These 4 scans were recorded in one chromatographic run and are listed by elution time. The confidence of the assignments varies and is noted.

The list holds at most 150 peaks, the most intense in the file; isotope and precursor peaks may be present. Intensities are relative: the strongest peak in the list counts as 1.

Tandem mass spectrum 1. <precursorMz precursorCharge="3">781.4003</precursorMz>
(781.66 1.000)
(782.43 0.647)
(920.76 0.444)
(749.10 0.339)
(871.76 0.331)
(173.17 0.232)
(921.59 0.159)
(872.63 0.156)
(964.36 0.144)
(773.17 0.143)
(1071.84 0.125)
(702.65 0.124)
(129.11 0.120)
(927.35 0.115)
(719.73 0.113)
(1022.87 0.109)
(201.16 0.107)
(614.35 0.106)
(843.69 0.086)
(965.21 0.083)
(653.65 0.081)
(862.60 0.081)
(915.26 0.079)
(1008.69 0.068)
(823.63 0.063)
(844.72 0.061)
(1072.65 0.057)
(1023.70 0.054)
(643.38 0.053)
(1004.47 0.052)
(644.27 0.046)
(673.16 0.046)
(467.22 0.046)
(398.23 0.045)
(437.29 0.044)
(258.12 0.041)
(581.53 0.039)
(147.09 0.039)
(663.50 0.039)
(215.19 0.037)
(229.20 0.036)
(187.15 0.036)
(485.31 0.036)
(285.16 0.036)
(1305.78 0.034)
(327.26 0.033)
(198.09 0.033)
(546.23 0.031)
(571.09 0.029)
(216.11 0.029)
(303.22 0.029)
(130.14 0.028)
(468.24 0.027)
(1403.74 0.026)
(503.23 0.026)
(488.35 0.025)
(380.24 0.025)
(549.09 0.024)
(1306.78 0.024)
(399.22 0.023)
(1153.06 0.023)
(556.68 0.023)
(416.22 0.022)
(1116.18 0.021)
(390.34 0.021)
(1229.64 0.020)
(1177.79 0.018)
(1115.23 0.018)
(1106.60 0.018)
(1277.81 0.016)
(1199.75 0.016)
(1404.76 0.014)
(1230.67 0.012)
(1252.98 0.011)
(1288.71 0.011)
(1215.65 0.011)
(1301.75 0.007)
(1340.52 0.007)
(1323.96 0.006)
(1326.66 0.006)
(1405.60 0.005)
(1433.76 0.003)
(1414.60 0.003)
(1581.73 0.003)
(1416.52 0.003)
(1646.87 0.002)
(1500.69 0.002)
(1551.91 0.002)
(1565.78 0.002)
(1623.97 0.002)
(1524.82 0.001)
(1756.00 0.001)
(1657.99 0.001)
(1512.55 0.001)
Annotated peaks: y1 +K at 147.09; y5 at 488.35; y13 at 1403.74; y13 2+ at 702.65; y16 2+ +PGQ at 843.69; y18 2+ +PG at 920.76; y18 3+ at 614.35; y19 2+ +S at 964.36; y19 3+ at 643.38; y22 2+ +GSA at 1071.84; b2 +SI at 201.16; b3 +G at 258.12; b5 +SA at 416.22; b6 +S at 503.23; b16 at 1500.69; y1-H2O at 129.11; y12-H2O at 1288.71; y13-H3PO4 at 1305.78; y14-H3PO4 at 1433.76; y19-H3PO4 2+ at 915.26; y22-H3PO4 2+ at 1022.87; b4-H2O at 327.26; b5-H2O at 398.23; b6-H2O at 485.31; b14-NH3 at 1229.64; a2 at 173.17; y13-H3PO4 2+ or y12 2+ at 653.65; y17 2+ or y18-H3PO4 2+ at 871.76; precursor-H3PO4 3+ at 749.10; b14-NH3 isotope at 1230.67; y13 isotope at 1404.76
Match: SIGSASPGPGQPPLSS[Phospho]PTRGGVKK (prob. 60%) or SIGSASPGPGQPPLS[Phospho]SPTRGGVKK (prob. 20%) or SIGSASPGPGQPPLSSPT[Phospho]RGGVKK (prob. 10%)
These differ only in where the modification sits.
From protein: Palmitoyltransferase ZDHHC5 (Zdhhc5, Q8VDZ4) | Measured neutral mass: 2341.179 Da

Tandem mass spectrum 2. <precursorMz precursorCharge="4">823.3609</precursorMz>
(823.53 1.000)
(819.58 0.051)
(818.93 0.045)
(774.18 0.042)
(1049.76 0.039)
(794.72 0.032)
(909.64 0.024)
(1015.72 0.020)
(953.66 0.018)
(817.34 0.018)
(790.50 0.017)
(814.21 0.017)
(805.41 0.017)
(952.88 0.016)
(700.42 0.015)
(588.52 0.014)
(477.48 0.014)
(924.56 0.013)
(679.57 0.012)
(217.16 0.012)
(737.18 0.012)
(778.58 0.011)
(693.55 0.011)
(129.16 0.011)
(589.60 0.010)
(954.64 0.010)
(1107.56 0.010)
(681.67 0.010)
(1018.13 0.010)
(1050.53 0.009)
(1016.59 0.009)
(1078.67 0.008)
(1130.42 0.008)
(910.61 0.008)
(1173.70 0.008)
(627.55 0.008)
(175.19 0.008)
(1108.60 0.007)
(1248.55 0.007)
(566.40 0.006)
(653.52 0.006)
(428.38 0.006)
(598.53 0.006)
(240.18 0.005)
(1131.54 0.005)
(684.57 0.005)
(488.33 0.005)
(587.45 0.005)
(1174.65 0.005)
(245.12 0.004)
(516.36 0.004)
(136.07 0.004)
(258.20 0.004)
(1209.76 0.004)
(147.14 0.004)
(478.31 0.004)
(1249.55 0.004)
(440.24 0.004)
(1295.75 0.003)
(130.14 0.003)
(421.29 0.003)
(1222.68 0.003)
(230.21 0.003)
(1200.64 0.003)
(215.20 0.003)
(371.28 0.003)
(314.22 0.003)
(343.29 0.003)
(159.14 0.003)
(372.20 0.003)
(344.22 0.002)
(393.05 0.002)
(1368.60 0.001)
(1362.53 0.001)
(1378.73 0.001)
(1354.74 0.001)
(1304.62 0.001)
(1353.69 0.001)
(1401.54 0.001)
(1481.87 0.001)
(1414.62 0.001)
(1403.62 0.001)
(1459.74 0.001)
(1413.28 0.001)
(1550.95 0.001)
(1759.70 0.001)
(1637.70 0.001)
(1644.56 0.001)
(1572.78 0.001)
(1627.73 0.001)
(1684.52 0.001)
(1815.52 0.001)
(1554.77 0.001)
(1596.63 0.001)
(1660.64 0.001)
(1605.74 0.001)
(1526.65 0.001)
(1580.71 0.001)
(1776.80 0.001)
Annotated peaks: y1 +R at 175.19; y8 at 953.66; y8 2+ at 477.48; y16 2+ at 909.64; y17 2+ +S at 952.88; y18 3+ +H at 681.67; y20 2+ +CN[Deamidated] at 1130.42; y22 2+ +AS at 1209.76; y24 2+ +TA at 1295.75; b11 2+ at 516.36; b15 2+ at 737.18; y2-NH3 at 314.22; y22-H2O 2+ at 1200.64; y26-H2O 2+ at 1378.73; b14-H2O at 1368.60; precursor-H2O 4+ at 818.93; y8 isotope at 954.64
Match: DRMGGAITAASCN[Deamidated]HSSSMEEGEDSTFVTSRR (prob. 75%) or DRMGGAITAASCNHSSSMEEGEDSTFVTSRR with an M+1 precursor (prob. 15%)
From protein: Leucine zipper protein 1 (Luzp1, Q8R4U7) | Measured neutral mass: 3289.414 Da

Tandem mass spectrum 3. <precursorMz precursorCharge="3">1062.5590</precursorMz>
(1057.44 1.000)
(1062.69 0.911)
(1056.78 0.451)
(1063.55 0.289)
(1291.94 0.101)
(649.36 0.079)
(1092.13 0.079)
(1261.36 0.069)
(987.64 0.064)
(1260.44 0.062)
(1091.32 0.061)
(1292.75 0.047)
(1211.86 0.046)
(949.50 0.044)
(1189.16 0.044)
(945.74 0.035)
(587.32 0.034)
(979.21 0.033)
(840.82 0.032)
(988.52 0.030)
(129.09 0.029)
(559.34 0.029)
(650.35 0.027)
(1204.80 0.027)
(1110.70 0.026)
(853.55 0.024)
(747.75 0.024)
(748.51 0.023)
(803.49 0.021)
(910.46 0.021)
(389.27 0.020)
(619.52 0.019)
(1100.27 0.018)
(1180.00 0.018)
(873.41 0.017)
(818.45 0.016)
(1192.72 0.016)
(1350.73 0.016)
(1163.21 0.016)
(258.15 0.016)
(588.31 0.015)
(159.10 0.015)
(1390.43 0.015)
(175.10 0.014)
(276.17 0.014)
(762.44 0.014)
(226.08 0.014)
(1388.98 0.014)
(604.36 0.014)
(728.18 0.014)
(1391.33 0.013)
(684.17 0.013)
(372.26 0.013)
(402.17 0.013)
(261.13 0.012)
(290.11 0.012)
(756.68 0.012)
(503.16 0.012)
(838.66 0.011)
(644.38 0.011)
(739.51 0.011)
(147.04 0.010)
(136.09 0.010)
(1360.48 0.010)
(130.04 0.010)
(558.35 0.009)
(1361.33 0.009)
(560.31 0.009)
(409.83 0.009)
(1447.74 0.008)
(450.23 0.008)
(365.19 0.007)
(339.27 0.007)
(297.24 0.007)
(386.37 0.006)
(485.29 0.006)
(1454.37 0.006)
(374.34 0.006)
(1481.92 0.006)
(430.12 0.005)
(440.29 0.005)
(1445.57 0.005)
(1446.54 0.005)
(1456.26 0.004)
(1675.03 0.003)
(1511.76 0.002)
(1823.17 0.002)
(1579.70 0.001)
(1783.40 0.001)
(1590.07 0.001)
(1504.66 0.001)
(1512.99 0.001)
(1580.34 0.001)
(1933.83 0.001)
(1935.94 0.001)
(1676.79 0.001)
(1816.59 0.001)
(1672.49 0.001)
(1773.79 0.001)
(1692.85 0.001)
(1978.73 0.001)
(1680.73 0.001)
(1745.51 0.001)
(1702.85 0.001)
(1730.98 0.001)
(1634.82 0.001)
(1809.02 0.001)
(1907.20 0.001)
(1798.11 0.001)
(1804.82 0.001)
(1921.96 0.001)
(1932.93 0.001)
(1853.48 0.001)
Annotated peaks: y3 +IEK at 389.27; y5 +PY at 649.36; y8 +PQL at 987.64; y22 2+ at 1291.94; y1-H2O at 129.09; b6-NH3 at 587.32; b20-H2O 2+ at 1091.32; precursor-H2O 3+ at 1056.78; b6-NH3 isotope at 588.31; y5 isotope at 650.35; y8 isotope at 988.52
Match: QPALGHPGQRPDKEPNLAYEPQLPYIEK (prob. 90%)
Chemical formula: C144H221N39O43 | Calculated mass: 3184.6305 Da | Measured neutral mass: 3184.655 Da | Residues whose order the peaks leave open: Q1-H6, P7-E20, P21-L23, P24-Y25, I26-K28

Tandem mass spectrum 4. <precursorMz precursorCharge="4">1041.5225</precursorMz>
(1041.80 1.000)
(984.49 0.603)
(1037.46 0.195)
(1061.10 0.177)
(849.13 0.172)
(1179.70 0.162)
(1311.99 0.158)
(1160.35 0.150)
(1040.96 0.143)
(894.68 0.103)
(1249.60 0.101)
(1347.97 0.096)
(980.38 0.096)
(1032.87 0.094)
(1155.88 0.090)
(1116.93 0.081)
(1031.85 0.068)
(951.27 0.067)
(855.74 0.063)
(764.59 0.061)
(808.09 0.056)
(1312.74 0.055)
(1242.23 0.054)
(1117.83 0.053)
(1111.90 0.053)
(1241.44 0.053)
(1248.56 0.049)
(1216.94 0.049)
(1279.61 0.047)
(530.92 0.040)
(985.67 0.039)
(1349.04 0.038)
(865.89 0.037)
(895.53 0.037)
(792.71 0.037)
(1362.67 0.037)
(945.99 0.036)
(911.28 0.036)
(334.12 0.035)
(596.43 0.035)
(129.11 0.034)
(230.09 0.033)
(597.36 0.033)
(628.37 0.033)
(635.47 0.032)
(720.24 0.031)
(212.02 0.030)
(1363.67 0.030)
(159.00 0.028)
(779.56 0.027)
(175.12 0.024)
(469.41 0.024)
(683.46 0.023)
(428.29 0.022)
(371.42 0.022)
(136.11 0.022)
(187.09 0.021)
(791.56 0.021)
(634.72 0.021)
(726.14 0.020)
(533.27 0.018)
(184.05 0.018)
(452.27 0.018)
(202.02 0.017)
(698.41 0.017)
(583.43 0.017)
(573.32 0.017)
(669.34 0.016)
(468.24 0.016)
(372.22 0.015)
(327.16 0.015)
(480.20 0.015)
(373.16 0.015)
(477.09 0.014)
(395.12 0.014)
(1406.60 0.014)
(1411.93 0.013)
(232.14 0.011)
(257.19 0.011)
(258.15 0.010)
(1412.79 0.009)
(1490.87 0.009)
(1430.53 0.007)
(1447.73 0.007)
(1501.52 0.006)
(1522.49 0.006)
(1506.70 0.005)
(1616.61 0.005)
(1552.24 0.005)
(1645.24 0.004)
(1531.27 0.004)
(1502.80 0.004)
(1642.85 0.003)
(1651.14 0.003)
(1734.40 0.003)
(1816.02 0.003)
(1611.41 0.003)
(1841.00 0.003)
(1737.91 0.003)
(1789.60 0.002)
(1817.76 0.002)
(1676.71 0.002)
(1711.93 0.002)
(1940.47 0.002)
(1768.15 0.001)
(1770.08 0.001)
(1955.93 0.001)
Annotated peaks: y1 +R at 175.12; y3 +RP at 428.29; y9 2+ at 530.92; y14 2+ at 764.59; y16 2+ +FL at 894.68; y17 2+ +I at 951.27; y20 2+ +CDL at 1116.93; y21 2+ +S at 1160.35; y22 2+ +L at 1216.94; y24 2+ +DF at 1347.97; y25 2+ +K at 1411.93; y26 3+ +E at 984.49; y31 3+ at 1155.88; y33 3+ +WA at 1241.44; y35 3+ +PN at 1311.99; b2 +ND at 230.09; b3 +P at 327.16; b6 +NWA at 698.41; b15 2+ at 865.89; b2-H2O at 212.02; a2 at 202.02; Imm-W at 159.00
Match: NDPNWANSPSKEKDFLSCDLIFLGSDAHPPLLPDRPR with an M+1 precursor (prob. 95%)
Chemical formula: C185H281N51O57S | Calculated mass: 4161.0378 Da | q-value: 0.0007 | From protein: Gap junction beta-5 protein (Gjb5, Q02739) | Measured neutral mass: 4162.061 Da (M+1 peak) | Residues whose order the peaks leave open: N1-D2, W5-A6, N7-K11, D14-F15, C18-L20, F22-L23, G24-H28, P29-D34, R35-P36

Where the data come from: Derived from Mus musculus. Experimental condition: strain: TX1072 female embryonic stem cell line or derived clone; material: embryonic stem cell nuclear extract; extract: anti-FLAG immunoprecipitation, on-bead digest. Cleaved with trypsin. These are HCD spectra acquired on Orbitrap Fusion. MS2 resolution: low (0.5 m/z tolerance).